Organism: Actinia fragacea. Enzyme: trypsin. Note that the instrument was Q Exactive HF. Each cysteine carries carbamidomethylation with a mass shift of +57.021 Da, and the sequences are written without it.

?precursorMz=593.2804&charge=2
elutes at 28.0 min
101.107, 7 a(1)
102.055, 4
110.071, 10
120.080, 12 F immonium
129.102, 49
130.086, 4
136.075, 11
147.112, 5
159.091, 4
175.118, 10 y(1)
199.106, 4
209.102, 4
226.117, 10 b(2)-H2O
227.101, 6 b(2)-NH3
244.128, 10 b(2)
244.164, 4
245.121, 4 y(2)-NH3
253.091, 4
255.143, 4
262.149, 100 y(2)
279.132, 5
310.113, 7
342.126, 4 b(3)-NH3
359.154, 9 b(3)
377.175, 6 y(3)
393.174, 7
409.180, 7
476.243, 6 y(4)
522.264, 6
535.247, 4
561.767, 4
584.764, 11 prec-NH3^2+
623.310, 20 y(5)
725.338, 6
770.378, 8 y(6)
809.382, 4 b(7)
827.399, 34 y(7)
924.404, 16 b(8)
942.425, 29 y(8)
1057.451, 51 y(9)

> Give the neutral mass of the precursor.
Take the m/z, subtract 1.00728, multiply what remains by 2, and you get 1184.546 Da.

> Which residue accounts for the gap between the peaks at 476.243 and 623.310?
It works out to 147.067, which fits phenylalanine (F) (residue mass 147.068).

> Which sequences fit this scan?
KDDGFFVDSR
Probability: 99%

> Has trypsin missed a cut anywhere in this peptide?
Total missed: 1 (after K1).

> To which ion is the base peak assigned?
m/z 262.149 is identified as y(2), representing the last 2 residues (SR), charge 1+.

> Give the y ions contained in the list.
y1, y2, y3, y4, y5, y6, y7, y8 and y9.

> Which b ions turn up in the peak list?
b2, b3, b7 and b8.